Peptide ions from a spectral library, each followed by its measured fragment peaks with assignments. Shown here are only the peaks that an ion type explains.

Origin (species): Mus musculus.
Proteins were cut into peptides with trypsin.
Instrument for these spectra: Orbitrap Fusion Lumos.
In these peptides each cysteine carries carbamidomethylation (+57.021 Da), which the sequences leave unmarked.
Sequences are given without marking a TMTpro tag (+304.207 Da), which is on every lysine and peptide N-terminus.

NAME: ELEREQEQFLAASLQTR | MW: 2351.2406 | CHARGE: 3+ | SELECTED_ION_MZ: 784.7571
#m/z Intensität Zuordnung
101.0714 39 immonium Q
102.0556 27 immonium E
112.0879 16 immonium R-NH3
120.0817 42 immonium F
158.0928 32 y1-NH3
175.1197 100 y1
259.1427 15 y2-NH3
276.1695 15 y2
305.2162 26 intact tag
387.2007 17 y3-NH3
404.2281 12 y3
434.2570 39 b1
517.3068 12 y4
547.3425 19 b2
604.3459 18 y5
609.8174 15 b7^2
673.8500 36 b8^2
675.3804 47 y6
746.4183 66 y7
747.3935 54 b9^2
803.9286 27 b10^2
815.4612 23 b4-NH3
838.9491 19 y14^2
839.4489 50 b11^2
859.4966 46 y8
874.9641 18 b12^2
903.4656 10 y15^2
909.4751 14 b13-H2O^2
909.9763 17 b13-NH3^2
918.4731 14 b13^2
944.5110 19 b5-NH3
960.0108 15 y16^2
960.5069 26 y16^2 isotope
1006.5649 33 y9
1089.5696 17 b6
1117.5939 10 y10-NH3
1134.6305 30 y10
1263.6833 17 y11
1264.6807 21 y11 isotope
1391.7373 20 y12
1520.7794 16 y13
$$$$
Match confidence: near certain, 99%

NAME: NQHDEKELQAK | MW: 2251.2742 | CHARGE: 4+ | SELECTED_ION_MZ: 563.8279
#m/z Intensität Zuordnung
101.0713 7 immonium Q
102.0554 6 immonium E
110.0717 100 immonium H
253.0941 8 int(HD)
305.2159 40 intact tag
334.1805 3 b3-NH3^2
342.6932 12 b3^2
391.2664 5 a1
391.6929 11 b4-NH3^2
400.2065 53 b4^2
419.2595 37 b1
451.3223 42 y1
454.2556 23 b6^3
456.2147 3 b5-NH3^2
464.7284 23 b5^2
497.2702 39 b7^3
519.3241 17 a2
522.3596 52 y2
534.9667 7 b8^3
547.3185 70 b2
632.4099 6 y3-H2O
633.3942 19 y3-NH3
650.4209 26 y3
656.3853 4 a3
662.9291 4 y6^2
677.3788 7 int(DEK)
684.3774 9 b3
691.3964 8 int(EKE)
727.4509 4 y7^2
745.4007 7 b7^2
763.5043 14 y4
776.4568 3 y8-NH3^2
784.9608 5 y8^2
799.4038 15 b4
801.9492 3 b8^2
804.4869 4 int(EKEL)
806.4249 12 int(DEKE)
892.5475 7 y5
928.4499 8 b5
$$$$
Match confidence: near certain, 99%

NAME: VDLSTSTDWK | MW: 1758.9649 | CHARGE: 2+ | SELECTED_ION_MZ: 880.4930
#m/z Intensität Zuordnung
159.0923 8 immonium W
189.0877 3 int(ST)
305.2162 47 intact tag
404.2844 50 b1
451.3216 55 y1
519.3118 100 b2
604.4012 8 a3
620.3734 3 y2-NH3
632.3971 31 b3
637.4030 94 y2
701.4120 7 b4-H2O
719.4294 29 b4
752.4290 20 y3
802.4663 10 b5-H2O
820.4789 23 b5
853.4781 19 y4
871.4838 7 precursor-H2O^2
889.4919 8 b6-H2O
907.5126 9 b6
940.5068 17 y5
990.5410 8 b7-H2O
1008.5573 6 b7
1041.5540 13 y6
1110.5745 3 y7-H2O
1123.5854 52 b8
1128.5913 14 y7
1241.6730 11 y8
$$$$
Match confidence: near certain, 99%